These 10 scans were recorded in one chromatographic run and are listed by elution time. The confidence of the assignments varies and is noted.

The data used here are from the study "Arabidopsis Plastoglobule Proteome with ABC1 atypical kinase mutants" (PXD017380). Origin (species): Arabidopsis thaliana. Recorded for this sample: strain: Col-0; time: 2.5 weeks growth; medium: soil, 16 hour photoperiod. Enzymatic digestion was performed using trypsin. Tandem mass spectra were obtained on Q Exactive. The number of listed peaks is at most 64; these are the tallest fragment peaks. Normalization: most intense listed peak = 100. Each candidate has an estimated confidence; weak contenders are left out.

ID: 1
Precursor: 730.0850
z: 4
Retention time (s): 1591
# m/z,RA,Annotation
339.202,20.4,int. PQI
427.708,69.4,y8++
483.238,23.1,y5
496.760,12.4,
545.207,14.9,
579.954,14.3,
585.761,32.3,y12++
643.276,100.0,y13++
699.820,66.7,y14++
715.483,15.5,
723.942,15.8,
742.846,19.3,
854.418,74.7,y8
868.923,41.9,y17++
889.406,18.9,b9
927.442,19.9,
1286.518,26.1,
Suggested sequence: INSETASGEYEPQIIN[Deamidated]GSGDPHHHGGGR (confidence 90%)
Mass error: +2.9 ppm

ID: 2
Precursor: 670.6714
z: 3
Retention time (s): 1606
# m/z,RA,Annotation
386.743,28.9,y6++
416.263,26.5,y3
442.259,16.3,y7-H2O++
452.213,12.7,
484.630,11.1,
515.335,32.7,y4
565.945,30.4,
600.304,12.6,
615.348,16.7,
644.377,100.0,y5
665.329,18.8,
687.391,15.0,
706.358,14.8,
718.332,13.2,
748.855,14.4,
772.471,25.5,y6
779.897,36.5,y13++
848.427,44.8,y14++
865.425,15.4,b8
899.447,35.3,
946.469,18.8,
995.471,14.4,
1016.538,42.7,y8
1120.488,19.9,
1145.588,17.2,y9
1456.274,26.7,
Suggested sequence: VNTHAS[Formyl]NLEDEKEVLQR (confidence 85%)
Mass error: +5.5 ppm

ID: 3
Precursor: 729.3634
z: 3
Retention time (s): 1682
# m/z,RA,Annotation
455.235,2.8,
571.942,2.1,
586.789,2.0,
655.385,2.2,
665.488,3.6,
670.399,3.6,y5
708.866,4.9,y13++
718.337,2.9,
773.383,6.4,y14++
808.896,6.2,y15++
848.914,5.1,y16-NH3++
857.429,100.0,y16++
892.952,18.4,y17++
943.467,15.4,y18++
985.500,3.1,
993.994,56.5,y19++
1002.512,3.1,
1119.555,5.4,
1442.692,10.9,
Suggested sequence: AQTTAPAESTASVDADRLEPR (confidence 90%)
Mass error: +3.3 ppm

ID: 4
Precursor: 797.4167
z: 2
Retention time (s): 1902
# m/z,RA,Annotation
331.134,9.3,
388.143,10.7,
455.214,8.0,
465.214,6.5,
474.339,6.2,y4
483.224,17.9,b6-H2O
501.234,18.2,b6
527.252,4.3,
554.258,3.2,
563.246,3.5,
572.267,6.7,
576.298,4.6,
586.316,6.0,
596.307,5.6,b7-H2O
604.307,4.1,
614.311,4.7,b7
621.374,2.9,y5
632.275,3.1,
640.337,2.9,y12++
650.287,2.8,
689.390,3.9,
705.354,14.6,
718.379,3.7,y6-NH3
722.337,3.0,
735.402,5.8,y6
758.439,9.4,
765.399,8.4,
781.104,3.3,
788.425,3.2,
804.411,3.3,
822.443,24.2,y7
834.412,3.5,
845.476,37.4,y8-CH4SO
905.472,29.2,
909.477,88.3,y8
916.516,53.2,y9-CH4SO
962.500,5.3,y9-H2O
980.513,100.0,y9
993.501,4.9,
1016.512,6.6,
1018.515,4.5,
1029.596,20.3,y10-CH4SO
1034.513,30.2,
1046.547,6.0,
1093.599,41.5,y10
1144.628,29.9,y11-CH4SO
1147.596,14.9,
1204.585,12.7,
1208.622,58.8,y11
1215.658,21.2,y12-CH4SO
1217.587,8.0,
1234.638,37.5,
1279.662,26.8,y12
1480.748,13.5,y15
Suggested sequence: LGGSADLASSNM[Oxidation]TLLK (confidence 99%)
Mass error: +6.8 ppm

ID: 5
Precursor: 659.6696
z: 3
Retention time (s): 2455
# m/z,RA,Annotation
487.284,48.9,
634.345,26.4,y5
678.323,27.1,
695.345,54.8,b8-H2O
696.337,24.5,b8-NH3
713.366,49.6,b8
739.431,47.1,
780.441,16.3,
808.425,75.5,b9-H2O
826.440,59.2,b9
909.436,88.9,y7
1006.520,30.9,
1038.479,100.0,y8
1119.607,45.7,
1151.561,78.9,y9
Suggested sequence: QSLVNGGGIIETC[Propionamide]FWPGK (confidence 40%)

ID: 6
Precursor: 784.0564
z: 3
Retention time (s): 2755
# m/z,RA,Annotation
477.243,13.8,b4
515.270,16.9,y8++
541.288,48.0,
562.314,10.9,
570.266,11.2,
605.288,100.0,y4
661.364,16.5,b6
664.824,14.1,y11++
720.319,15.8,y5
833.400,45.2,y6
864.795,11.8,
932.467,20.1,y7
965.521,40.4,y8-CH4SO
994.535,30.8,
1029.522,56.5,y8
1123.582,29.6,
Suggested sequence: ALYELAVFDPSDPVLDPM[Oxidation]WR (confidence 55%); else ALYELAVFDPSDPVLDPMW[Oxidation]R (confidence 30%); else ALYELAVFDPSDPVLDP[Oxidation]MWR (confidence 5%)
The site of the modification is ambiguous.

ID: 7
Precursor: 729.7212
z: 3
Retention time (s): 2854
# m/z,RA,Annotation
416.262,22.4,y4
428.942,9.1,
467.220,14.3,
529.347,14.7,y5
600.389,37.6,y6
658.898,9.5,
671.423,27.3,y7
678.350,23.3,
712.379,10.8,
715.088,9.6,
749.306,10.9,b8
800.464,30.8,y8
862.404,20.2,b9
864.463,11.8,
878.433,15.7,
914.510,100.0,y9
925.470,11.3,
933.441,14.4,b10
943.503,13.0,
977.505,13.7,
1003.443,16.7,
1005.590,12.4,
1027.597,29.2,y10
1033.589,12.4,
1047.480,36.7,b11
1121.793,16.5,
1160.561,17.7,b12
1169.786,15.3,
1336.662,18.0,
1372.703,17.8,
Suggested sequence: TP[Oxidation]GFSGADLANLLNEAAILAGR (confidence 65%)

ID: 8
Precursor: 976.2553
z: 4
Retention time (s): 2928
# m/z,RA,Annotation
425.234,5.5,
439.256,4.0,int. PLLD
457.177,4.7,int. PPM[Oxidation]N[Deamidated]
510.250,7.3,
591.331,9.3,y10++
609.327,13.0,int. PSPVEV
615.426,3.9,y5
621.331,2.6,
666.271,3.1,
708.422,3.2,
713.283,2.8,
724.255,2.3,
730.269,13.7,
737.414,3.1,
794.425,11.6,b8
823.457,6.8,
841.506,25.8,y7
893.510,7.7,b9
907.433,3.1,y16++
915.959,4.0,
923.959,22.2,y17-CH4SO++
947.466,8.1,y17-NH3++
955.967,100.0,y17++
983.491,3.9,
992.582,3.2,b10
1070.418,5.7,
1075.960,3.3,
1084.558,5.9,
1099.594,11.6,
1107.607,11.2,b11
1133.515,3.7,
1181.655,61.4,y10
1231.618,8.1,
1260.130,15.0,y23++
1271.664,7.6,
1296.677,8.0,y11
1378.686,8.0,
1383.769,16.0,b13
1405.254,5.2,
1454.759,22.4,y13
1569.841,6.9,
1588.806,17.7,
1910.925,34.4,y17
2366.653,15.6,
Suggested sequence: GVQPLLDAVVDYLPSPVEVPPM[Oxidation]N[Deamidated]GTDPENPEITIIR (confidence 70%); else GVQPLLDAVVDYLPSPVEVPP[Oxidation]MN[Deamidated]GTDPENPEITIIR (confidence 15%)
The site of the modification is ambiguous.

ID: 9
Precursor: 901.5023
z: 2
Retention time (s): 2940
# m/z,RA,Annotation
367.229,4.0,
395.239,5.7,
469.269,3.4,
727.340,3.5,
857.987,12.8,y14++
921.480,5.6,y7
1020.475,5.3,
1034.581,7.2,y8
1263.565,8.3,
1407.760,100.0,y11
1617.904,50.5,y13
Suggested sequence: SPPLPYLLSW[Dioxidation]LLQSR (confidence 35%)

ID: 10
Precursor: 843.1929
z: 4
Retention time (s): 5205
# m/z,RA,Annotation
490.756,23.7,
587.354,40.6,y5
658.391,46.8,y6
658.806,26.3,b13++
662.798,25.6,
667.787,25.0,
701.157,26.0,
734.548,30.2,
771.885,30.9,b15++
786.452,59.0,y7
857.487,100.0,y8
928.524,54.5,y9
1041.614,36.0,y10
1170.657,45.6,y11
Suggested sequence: TISDDSSGNKPDVILIGTGSELEIAAQAAEVLR (confidence 90%)
Mass error: +3.4 ppm